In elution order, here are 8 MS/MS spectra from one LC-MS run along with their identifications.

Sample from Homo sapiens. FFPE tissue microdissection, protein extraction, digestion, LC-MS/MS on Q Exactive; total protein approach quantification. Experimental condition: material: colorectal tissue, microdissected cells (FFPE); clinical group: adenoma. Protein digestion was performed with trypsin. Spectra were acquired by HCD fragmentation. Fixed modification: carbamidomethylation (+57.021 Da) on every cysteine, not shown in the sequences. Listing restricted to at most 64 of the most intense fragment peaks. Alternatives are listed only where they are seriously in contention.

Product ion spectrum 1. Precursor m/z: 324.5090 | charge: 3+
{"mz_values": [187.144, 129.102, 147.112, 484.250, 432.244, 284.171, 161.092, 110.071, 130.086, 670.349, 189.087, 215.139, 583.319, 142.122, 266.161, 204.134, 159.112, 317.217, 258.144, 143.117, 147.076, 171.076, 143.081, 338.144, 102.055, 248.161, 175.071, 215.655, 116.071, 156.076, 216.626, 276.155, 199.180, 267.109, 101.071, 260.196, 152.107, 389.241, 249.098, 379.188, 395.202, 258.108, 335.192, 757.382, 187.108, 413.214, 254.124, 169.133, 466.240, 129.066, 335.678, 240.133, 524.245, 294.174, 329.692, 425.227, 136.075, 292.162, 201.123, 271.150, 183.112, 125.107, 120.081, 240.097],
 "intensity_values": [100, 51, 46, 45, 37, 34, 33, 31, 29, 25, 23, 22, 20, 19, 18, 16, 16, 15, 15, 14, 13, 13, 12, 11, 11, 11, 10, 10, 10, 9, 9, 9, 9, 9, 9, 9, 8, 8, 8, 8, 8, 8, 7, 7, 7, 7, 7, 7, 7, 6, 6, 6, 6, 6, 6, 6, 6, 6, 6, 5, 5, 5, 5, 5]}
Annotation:
y1 147.11
y2 284.17
y3 413.21
y4 484.25
y5 583.32
y5^2+ 292.16
y6 670.35
y6^2+ 335.68
y7 757.38
b2 215.14
y1-18 129.10
y1-17 130.09
y2-18 266.16
y3-18 395.20
y4-18 466.24
a2 187.14
SS-28 internal 147.08
SV-28 internal 159.11
TS-28 internal 161.09
TS-18 internal 171.08
SS internal 175.07
SV internal 187.11
TS internal 189.09
SVA-18 internal 240.13
EH-18 internal 249.10
SVA internal 258.14
EH internal 267.11
AEH internal 338.14
E immonium 102.06
H immonium 110.07
Possible peptides: {"LTSSVAEHK": 0.99}
Mods: none | Source protein: Supervillin (SVIL, O95425) | Protein positions: 1341-1349 | Species: Homo sapiens | Stretches of unproven order: L1-T2

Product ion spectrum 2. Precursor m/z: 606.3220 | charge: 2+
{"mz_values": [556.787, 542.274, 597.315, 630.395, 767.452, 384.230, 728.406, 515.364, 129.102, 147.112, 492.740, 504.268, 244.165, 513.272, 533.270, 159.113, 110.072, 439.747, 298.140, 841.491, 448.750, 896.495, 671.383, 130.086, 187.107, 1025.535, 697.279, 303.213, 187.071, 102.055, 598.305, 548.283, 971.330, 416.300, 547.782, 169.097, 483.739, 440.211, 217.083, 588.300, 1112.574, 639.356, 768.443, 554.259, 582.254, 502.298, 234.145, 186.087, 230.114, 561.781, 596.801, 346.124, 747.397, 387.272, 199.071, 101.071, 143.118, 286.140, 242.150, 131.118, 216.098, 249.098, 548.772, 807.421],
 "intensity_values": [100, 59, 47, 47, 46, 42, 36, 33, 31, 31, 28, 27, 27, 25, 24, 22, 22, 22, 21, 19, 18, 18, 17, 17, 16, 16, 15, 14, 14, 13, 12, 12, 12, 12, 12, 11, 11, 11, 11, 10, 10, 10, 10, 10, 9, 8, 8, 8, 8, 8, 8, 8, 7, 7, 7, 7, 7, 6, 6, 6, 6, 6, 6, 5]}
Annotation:
y1 147.11
y2 303.21
y3 416.30
y4 515.36
y5 630.40
y6 767.45
y6^2+ 384.23
y7 896.50
y7^2+ 448.75
y8 1025.54
y8^2+ 513.27
y9 1112.57
y9^2+ 556.79
b2 187.11
b5 582.25
b6 697.28
b9^2+ 533.27
y1-18 129.10
y1-17 130.09
y7-18^2+ 439.75
y8-18^2+ 504.27
y9-18^2+ 547.78
y9-17^2+ 548.28
b2-18 169.10
b3-18 298.14
a2 159.11
a5 554.26
precursor-18^2+ 597.32
SE-18 internal 199.07
SE internal 217.08
SEE internal 346.12
E immonium 102.06
H immonium 110.07
Possible peptides: {"VSEEHDVLRK": 0.99}
Mods: none | Source protein: Hematopoietic lineage cell-specific protein (HCLS1, P14317) | Protein positions: 61-70 | Species: Homo sapiens | Stretches of unproven order: none

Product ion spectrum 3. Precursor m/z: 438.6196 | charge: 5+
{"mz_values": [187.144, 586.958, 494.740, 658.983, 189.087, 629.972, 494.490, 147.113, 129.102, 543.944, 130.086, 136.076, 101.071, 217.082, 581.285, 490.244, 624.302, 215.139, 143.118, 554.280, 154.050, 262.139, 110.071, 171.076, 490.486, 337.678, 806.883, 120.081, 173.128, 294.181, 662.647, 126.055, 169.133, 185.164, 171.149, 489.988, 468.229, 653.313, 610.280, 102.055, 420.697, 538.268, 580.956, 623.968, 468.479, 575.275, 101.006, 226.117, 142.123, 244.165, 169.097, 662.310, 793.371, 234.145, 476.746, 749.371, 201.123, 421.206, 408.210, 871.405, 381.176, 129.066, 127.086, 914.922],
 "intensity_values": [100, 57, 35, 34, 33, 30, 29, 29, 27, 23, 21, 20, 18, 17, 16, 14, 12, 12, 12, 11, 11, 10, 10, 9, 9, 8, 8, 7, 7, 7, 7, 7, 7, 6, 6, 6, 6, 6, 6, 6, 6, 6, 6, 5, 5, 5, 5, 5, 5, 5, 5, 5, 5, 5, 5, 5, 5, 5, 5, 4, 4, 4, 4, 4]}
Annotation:
y1 147.11
y2 262.14
y9^2+ 554.28
y13^3+ 543.94
y14^3+ 586.96
y15^3+ 629.97
y16^3+ 658.98
b2 215.14
y1-18 129.10
y1-17 130.09
a2 187.14
LS-28 internal 173.13
SE-28 internal 189.09
LS internal 201.12
SE internal 217.08
Q immonium 101.07
E immonium 102.06
H immonium 110.07
Y immonium 136.08
Possible peptides: {"TLSEETRQHQARAQYQDK": 0.90}
Mods: none | Stretches of unproven order: T1-L2, T6-H9, Q10-Q16

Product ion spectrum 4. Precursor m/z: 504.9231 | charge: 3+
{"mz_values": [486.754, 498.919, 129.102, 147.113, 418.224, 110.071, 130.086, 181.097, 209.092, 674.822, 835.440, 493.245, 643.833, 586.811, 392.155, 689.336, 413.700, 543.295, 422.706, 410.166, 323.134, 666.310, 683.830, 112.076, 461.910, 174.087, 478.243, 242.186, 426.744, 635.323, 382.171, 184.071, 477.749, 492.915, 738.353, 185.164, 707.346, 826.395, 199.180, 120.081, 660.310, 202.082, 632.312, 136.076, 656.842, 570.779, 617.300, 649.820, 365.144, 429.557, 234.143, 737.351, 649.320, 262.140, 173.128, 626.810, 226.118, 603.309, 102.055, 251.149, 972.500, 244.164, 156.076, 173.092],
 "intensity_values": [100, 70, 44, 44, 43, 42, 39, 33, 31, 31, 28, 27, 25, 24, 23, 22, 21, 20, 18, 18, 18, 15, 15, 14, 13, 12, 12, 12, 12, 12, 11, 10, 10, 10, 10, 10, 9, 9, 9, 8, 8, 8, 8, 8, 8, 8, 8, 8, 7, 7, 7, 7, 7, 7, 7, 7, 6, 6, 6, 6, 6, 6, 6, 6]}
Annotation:
y1 147.11
y2 262.14
y8 835.44
y8^2+ 418.22
y9 972.50
y9^2+ 486.75
y10^2+ 543.30
y11^2+ 586.81
y12^2+ 643.83
y12^3+ 429.56
y13^3+ 461.91
b13^2+ 683.83
y1-18 129.10
y1-17 130.09
y9-18^2+ 477.75
y9-17^2+ 478.24
y12-17^2+ 635.32
b2-18 209.09
b3-18 323.13
b4-18 410.17
b6-18 660.31
b13-18^2+ 674.82
a1 102.06
precursor-18^3+ 498.92
NS-28 internal 174.09
NS-18 internal 184.07
NS internal 202.08
LH internal 251.15
H immonium 110.07
F immonium 120.08
Possible peptides: {"EPNSLHGGVRGFDK": 0.99}
Mods: none | Source protein: Galactose mutarotase (GALM, Q96C23) | Protein positions: 102-115 | Species: Homo sapiens | Stretches of unproven order: G7-F12

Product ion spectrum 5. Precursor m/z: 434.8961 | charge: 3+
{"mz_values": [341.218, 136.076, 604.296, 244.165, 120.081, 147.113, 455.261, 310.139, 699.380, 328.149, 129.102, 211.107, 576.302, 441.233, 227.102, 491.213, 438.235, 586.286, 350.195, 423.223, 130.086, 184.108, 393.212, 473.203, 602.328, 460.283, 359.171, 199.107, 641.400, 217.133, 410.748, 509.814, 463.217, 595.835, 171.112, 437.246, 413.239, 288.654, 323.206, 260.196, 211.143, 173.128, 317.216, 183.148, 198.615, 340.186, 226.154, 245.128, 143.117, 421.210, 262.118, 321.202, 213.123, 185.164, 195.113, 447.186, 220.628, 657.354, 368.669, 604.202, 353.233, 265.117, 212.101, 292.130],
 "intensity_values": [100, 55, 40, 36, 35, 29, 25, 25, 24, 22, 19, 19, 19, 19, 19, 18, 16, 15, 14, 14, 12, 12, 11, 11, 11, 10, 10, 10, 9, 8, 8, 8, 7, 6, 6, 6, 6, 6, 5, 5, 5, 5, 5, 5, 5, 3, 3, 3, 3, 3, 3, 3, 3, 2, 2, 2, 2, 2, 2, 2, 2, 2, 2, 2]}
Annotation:
y1 147.11
y2 244.17
y3 341.22
y3^2+ 171.11
y4 455.26
y5 602.33
y6 699.38
y6^2+ 350.20
b2 211.14
b3 340.19
b4 441.23
b5 604.30
y1-18 129.10
y1-17 130.09
y2-18 226.15
y3-18 323.21
y4-17 438.24
b4-18 423.22
b5-18 586.29
a2 183.15
a4 413.24
a5 576.30
NP-28 internal 184.11
PP internal 195.11
PE-28 internal 199.11
NP internal 212.10
PF-28 internal 217.13
PE internal 227.10
PF internal 245.13
FN internal 262.12
TY internal 265.12
PET-18 internal 310.14
PET internal 328.15
PFN internal 359.17
PETY internal 491.21
F immonium 120.08
Y immonium 136.08
Possible peptides: {"IPETYPFNPPK": 0.99}
Mods: none | Source protein: Ubiquitin-conjugating enzyme E2 K (UBE2K, P61086) | Protein positions: 62-72 | Species: Homo sapiens | Stretches of unproven order: I1-P2

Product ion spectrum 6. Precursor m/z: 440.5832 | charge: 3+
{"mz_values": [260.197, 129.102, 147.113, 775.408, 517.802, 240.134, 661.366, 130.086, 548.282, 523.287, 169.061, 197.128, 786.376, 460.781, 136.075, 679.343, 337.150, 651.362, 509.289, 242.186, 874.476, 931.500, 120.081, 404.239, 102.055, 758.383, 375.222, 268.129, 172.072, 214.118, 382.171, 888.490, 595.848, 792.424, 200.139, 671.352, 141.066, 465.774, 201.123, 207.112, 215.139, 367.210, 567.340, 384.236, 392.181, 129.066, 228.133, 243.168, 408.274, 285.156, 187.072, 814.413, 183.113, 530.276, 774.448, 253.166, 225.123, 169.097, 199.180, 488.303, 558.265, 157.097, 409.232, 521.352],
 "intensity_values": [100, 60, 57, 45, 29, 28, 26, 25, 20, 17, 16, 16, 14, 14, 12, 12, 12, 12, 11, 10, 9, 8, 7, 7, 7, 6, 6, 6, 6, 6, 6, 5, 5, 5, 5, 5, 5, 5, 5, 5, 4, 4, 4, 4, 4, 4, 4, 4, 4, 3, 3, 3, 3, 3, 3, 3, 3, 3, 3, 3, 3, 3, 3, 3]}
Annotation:
y1 147.11
y2 260.20
y3 375.22
y4 488.30
y6^2+ 404.24
y7^2+ 460.78
y8^2+ 517.80
y9^2+ 567.34
y10^2+ 595.85
b2 187.07
y1-18 129.10
y1-17 130.09
y2-18 242.19
y2-17 243.17
y8-17^2+ 509.29
b2-18 169.06
b3-18 268.13
b4-18 382.17
b7-18 814.41
a1 102.06
GV internal 157.10
NI-28 internal 200.14
VN internal 214.12
NI internal 228.13
NIR internal 384.24
YLD internal 392.18
RYLD internal 548.28
Y immonium 136.08
Possible peptides: {"EGVNIRYLDLK": 0.99}
Mods: none | Source protein: Nuclear pore complex protein Nup133 (NUP133, Q8WUM0) | Protein positions: 336-346 | Species: Homo sapiens | Stretches of unproven order: R6-Y7

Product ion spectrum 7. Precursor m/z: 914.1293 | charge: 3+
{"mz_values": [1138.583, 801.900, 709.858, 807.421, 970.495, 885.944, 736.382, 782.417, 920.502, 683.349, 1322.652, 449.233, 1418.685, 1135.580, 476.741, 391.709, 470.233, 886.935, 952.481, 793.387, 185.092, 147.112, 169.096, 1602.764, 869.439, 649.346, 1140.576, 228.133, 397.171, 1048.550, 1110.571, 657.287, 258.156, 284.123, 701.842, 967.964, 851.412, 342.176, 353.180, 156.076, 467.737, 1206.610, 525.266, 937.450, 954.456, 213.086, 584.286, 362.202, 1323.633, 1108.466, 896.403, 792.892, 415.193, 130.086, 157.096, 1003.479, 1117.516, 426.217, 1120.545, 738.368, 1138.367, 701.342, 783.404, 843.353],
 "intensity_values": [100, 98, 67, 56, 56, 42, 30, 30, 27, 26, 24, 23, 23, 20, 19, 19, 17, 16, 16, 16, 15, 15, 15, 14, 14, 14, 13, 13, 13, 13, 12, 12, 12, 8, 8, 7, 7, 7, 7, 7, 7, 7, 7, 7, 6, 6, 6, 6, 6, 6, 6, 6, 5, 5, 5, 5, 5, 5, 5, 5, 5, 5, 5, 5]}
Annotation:
y1 147.11
y3 362.20
y4 449.23
y6 649.35
y7 736.38
y8 807.42
y9 920.50
y10 1048.55
y11 1135.58
y12 1206.61
y14 1418.69
y14^2+ 709.86
y16^2+ 801.90
y18^2+ 885.94
b2 258.16
b4 470.23
b5 584.29
b6 683.35
b6^2+ 342.18
b7 782.42
b7^2+ 391.71
b8 869.44
b9 970.50
b11 1138.58
b13 1322.65
y1-17 130.09
y14-17^2+ 701.34
y16-18^2+ 792.89
y16-17^2+ 793.39
b8-18^2+ 426.22
b9-18 952.48
b9-18^2+ 476.74
b10-18^2+ 525.27
b14-17^2+ 701.84
PS-28 internal 157.10
PA internal 169.10
PS internal 185.09
PN(+0.98) internal 213.09
PDA internal 284.12
PAPS internal 353.18
PSPD internal 397.17
Possible peptides: {"RTPN(+0.98)NVVSTPAPSPDASQLASSLSSQK": 0.90, "RTPNN(+0.98)VVSTPAPSPDASQLASSLSSQK": 0.05}
The doubt is over which residue is modified.
Mods: deamidation on N4 | Source protein: LIM domain only protein 7 (LMO7, Q8WWI1) | Protein positions: 948-974 | Species: Homo sapiens | Stretches of unproven order: R1-T2, P3-N4, P10-A11, P12-S13, P14-D15, S22-L23, S25-Q26

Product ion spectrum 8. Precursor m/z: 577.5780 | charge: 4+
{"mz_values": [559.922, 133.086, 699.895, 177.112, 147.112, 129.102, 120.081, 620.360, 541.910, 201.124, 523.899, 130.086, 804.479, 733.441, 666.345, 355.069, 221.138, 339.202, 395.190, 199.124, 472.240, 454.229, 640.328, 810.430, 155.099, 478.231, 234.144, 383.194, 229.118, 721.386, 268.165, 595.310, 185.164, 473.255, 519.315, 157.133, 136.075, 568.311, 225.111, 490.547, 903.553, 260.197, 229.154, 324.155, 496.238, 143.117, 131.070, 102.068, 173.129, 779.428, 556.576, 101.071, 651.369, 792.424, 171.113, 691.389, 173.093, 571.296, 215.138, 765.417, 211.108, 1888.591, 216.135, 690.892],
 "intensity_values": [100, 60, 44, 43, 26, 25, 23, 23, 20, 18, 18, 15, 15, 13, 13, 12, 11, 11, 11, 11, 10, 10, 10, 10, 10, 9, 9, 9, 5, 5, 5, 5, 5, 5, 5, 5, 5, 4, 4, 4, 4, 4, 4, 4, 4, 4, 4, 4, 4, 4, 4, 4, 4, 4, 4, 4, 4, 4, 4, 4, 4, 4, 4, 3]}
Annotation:
y1 147.11
y2 234.14
y5 519.32
y6 620.36
y7 733.44
y8 804.48
y9 903.55
y13^2+ 651.37
y14^2+ 699.90
b2 229.12
b5 472.24
b7 640.33
b9 810.43
y1-18 129.10
y1-17 130.09
y2-18 216.14
y14-18^2+ 690.89
y14-17^2+ 691.39
b2-18 211.11
b4-18 383.19
b5-18 454.23
b8-18 721.39
b9-18 792.42
a2 201.12
PAV internal 268.17
PPE internal 324.16
APAV internal 339.20
PPEA internal 395.19
PPEAT internal 496.24
PPEATV internal 595.31
Possible peptides: {"EVTAAPAVAVPPEATVAITTALSK": 0.99}
Mods: none | Source protein: Serine/threonine-protein phosphatase 6 regulatory subunit 2 (PPP6R2, O75170) | Protein positions: 885-908 | Species: Homo sapiens | Stretches of unproven order: E1-V2, T3-A5, P6-A7, V8-A9, P12-T15, T20-L22